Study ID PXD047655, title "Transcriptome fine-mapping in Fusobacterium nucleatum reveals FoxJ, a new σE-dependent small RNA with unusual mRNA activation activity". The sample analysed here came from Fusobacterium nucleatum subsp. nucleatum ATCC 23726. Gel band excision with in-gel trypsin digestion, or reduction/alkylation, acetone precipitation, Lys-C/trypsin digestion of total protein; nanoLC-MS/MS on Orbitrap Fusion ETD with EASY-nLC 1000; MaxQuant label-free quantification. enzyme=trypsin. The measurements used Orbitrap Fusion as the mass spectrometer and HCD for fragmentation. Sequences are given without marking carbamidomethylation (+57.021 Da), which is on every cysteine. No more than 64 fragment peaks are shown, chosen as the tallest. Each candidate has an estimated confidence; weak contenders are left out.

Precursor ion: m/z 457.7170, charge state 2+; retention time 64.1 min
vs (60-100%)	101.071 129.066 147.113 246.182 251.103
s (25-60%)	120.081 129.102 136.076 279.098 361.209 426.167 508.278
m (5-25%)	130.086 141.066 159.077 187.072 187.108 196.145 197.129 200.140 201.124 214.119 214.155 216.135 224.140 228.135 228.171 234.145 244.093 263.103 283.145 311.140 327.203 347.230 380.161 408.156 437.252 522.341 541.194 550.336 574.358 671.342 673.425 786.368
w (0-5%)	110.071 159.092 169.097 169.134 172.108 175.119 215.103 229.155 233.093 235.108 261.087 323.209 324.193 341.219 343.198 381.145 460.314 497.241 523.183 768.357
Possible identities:
* GADYFDVK	99%
Chemical formula: C42H59N9O14; Calculated mass: 913.4181 Da; Error: +1.4 ppm; Explained intensity: 77%; Taxon: Fusobacterium nucleatum; Observed mass: 913.419 Da
Peaks accounted for: 101.071 is a2 | 120.081 is imm F | 129.066 is b2 | 129.102 is y1-H2O | 130.086 is y1-NH3 | 136.076 is imm Y | 147.113 is y1 | 159.077 is int(AD-CO) | 187.072 is int(AD) | 187.108 is int(DV-CO) | 215.103 is int(DV) | 228.171 is y2-H2O | 229.155 is y2-NH3 | 235.108 is int(FD-CO) | 244.093 is b3 | 246.182 is y2 | 251.103 is int(DY-CO) | 263.103 is int(FD) | 279.098 is int(DY) | 283.145 is int(YF-CO) | 311.140 is int(YF) | 343.198 is y3-H2O | 361.209 is y3 | 426.167 is int(DYF) | 508.278 is y4 | 541.194 is int(DYFD) | 671.342 is y5 | 768.357 is y6-H2O | 786.368 is y6
Further peaks fit a co-eluting peptide: QIVNIISK/2 at m/z 457.79, with 234.145 is y2 | 341.219 is b3 | 347.230 is y3 | 460.314 is y4 | 574.358 is y5 | 673.425 is y6